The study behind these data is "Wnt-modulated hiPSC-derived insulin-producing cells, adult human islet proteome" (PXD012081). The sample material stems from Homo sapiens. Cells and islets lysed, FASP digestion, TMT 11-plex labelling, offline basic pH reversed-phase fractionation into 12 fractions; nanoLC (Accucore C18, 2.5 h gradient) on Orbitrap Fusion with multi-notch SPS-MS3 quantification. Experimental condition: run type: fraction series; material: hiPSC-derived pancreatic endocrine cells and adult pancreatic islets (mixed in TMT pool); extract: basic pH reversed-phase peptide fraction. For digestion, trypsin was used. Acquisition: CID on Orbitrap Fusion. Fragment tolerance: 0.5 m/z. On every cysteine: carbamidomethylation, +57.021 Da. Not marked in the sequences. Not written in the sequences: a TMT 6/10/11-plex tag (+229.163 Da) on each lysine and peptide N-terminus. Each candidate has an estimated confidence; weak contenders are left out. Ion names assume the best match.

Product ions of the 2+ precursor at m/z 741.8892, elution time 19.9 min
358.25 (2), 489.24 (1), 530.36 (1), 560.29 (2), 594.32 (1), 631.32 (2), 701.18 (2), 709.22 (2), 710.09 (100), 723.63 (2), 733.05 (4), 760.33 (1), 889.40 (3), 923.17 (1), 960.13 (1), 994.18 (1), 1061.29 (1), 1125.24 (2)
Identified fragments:
| m/z | ion |
|---|---|
| 489.24 | b2 |
| 560.29 | b3 |
| 594.32 | y3 |
| 631.32 | b4 |
| 733.05 | p-18^2+ |
| 760.33 | b5 |
| 889.40 | b6 |
Likeliest peptide: QMAAEEAM[+15.9949]K 0.90
Calculated monoisotopic mass: 1481.7624 Da | Backbone bonds with an ion: 5 of 8 | Protein: Double-stranded RNA-specific adenosine deaminase (ADAR, P55265) | Position in protein: 670-678 | Measured neutral mass: 1481.764 Da